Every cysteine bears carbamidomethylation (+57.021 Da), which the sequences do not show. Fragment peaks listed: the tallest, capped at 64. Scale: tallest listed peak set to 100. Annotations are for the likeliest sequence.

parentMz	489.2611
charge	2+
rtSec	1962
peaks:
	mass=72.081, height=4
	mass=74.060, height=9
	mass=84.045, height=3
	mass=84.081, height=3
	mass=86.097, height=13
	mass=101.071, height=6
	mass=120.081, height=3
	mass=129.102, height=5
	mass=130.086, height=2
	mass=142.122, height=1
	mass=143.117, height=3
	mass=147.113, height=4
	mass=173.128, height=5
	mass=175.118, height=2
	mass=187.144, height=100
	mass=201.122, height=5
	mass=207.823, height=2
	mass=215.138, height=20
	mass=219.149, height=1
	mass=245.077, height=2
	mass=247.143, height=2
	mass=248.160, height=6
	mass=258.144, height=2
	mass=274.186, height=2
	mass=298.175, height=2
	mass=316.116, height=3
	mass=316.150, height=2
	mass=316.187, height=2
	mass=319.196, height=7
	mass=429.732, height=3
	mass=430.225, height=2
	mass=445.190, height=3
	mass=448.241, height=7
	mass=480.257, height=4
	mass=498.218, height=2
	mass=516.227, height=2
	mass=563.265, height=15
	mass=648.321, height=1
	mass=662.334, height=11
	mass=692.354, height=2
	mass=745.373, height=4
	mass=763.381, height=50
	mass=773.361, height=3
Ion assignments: {"y1 +K": 147.113, "y2 +T": 248.160, "y3 +A": 319.196, "y4 +E": 448.241, "y5 +D": 563.265, "y6 +V": 662.334, "y7 +T": 763.381, "b2 +TL": 215.138, "b3 +T": 316.187, "y1-H2O": 129.102, "y1-NH3": 130.086, "y4-H2O": 430.225, "y7-H2O": 745.373, "y8-H2O(2+)": 429.732, "b3-H2O": 298.175, "a1": 74.060, "a2": 187.144, "precursor-H2O(2+)": 480.257, "internal TV-CO": 173.128, "internal TV": 201.122, "internal DE": 245.077, "internal DEA": 316.116, "internal TVD": 316.150, "internal TVDE": 445.190, "imm. V": 72.081, "imm. E-H2O": 84.045, "imm. K-NH3": 84.081, "imm. L/I": 86.097}
Best match: TLTVDEATK
Probability: 99%
Mods: none | Matched intensity: 89% | Bond coverage: 7 of 8 | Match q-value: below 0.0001 | Protein: Phenylalanine--tRNA ligase beta subunit (pheT, A0A9R0UB49) | Residues: 828-836 | Taxon: Amycolatopsis mediterranei | Precursor neutral mass: 976.508 Da | Order taken from the database: T1-L2

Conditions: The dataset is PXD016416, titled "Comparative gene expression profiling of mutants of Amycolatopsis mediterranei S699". The sample comes from Amycolatopsis mediterranei S699. Recorded for this sample: material: cells. Proteins were digested with trypsin. The instrument used was Q Exactive.